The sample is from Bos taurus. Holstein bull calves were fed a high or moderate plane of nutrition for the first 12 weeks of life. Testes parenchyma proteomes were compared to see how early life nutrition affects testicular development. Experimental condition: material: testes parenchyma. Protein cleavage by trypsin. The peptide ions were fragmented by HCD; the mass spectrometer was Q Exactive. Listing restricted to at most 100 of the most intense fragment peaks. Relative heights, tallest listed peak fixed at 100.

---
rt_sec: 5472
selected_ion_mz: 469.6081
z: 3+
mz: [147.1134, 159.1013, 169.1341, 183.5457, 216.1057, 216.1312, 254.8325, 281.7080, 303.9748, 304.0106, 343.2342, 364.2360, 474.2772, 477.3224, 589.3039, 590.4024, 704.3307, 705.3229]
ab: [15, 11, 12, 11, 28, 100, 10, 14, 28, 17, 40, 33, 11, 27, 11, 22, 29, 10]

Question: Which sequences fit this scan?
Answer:
1. LLHLLLDDMPVK (high)

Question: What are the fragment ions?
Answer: 343.2342 -> y_3, 364.2360 -> b_3, 704.3307 -> y_6, 477.3224 -> b_4, 590.4024 -> b_5, 147.1134 -> y_1, 474.2772 -> y_4, 589.3039 -> y_5